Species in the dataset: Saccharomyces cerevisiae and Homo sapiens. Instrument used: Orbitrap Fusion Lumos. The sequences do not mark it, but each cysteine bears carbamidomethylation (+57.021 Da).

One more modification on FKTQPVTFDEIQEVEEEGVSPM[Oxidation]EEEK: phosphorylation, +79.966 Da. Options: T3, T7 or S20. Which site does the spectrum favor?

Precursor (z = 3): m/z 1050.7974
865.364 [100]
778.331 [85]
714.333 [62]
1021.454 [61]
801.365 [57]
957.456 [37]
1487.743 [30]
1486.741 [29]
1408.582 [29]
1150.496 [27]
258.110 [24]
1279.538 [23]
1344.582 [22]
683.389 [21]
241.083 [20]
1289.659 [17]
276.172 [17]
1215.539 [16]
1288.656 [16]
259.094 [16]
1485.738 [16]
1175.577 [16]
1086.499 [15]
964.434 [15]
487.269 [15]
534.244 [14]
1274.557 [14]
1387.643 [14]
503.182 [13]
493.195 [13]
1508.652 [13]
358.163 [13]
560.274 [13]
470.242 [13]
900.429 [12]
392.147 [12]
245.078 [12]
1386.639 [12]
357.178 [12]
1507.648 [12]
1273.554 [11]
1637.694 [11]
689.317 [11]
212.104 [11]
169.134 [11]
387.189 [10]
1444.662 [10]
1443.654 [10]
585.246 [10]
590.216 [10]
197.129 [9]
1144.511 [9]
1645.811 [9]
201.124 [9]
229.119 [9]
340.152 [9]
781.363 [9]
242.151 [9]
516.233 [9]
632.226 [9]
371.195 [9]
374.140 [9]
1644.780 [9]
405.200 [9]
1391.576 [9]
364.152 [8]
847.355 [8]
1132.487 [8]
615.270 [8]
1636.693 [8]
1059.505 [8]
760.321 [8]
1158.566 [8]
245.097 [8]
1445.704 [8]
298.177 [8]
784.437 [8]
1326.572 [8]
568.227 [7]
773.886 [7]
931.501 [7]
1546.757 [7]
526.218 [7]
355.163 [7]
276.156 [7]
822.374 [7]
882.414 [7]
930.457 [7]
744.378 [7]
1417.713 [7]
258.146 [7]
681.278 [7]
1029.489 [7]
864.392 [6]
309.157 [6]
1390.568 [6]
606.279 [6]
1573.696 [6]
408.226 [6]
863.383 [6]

On the basis of b4 at 585.246 and b6 at 781.363, the site that fits is T3, not T7. Agreement with y7 at 865.364, y9 at 1021.454 and y12 at 1408.582 is found for T3 but not for S20. T3 bears the modification, and the peptide is FKT[Phospho]QPVTFDEIQEVEEEGVSPM[Oxidation]EEEK.

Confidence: 99%
Ion assignments: {"169.134": "internal PV-28", "197.129": "internal PV", "201.124": "internal VT", "229.119": "internal EV", "241.083": "internal EE-18", "242.151": "internal IQ", "245.078": "internal DE", "245.097": "internal PM[Oxidation]", "258.110": "internal QE", "258.146": "y2-18", "259.094": "internal EE", "276.156": "y2", "276.172": "b2", "298.177": "internal PVT", "340.152": "internal DEI-18", "357.178": "internal QEV", "358.163": "internal DEI", "364.152": "internal TFD", "371.195": "internal EIQ", "374.140": "internal PM[Oxidation]E", "387.189": "y3-18", "392.147": "internal FDE", "405.200": "y3", "487.269": "b4-98", "493.195": "internal TFDE", "503.182": "internal PM[Oxidation]EE", "516.233": "y4-18", "534.244": "y4", "560.274": "internal PVTFD", "585.246": "b4", "632.226": "internal PM[Oxidation]EEE", "681.278": "y5", "683.389": "b6-98", "689.317": "internal PVTFDE", "714.333": "y6-64", "760.321": "y6-18", "778.331": "y6", "781.363": "b6", "784.437": "b7-98", "801.365": "y7-64", "822.374": "b13^2", "847.355": "y7-18", "865.364": "y7", "882.414": "b7", "900.429": "y8-64", "931.501": "b8-98", "957.456": "y9-64", "964.434": "y8", "1021.454": "y9", "1029.489": "b8", "1086.499": "y10-64", "1132.487": "y10-18", "1144.511": "b9", "1150.496": "y10", "1175.577": "b10-98", "1215.539": "y11-64", "1273.554": "b10", "1274.557": "b10 M+1", "1279.538": "y11", "1288.656": "b11-98", "1289.659": "b11-98 M+1", "1344.582": "y12-64", "1386.639": "b11", "1387.643": "b11 M+1", "1390.568": "y12-18", "1391.576": "y12-18 M+1", "1408.582": "y12", "1443.654": "y13-64", "1444.662": "y13-64 M+1", "1507.648": "y13", "1508.652": "y13 M+1", "1636.693": "y14", "1637.694": "y14 M+1"}